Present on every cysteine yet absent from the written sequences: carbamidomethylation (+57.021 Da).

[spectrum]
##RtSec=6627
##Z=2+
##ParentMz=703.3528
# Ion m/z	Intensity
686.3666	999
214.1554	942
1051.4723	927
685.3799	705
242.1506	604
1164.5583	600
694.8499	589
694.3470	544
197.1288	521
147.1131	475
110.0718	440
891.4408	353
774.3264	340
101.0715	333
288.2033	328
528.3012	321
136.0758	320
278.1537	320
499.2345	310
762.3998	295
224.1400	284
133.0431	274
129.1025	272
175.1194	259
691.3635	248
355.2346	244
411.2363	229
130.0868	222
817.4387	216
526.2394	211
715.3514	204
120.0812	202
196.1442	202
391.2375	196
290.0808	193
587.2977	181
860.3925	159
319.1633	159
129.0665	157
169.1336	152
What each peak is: 147.1131 y1 | 278.1537 y2 | 391.2375 y3 | 528.3012 y4 | 691.3635 y5 | 762.3998 y6 | 891.4408 y7 | 1051.4723 y8 | 526.2394 y8^2 | 1164.5583 y9 | 242.1506 b2 | 355.2346 b3 | 715.3514 b6 | 129.1025 y1-H2O | 130.0868 y1-NH3 | 224.1400 b2-H2O | 860.3925 b7-H2O | 499.2345 b8-H2O^2 | 101.0715 a1 | 214.1554 a2 | 694.3470 precursor-H2O^2 | 290.0808 internal-CE | 110.0718 imm(H) | 133.0431 imm(C(cam)) | 136.0758 imm(Y) | 694.8499 precursor-H2O^2 iso1
Peptide candidates:
#1 QLICEAYHLMK: favoured, 75%
#2 QLICEAYHIMK: outside chance, 25%
These differ only by I and L, which have the same mass.
Observed mass: 1404.691 Da

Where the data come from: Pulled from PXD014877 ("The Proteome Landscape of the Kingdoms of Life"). Sample details: organism: Gallus gallus; fraction: high-pH fraction 7. Protein digestion was performed with trypsin. Fragmentation: HCD; instrument: Q Exactive.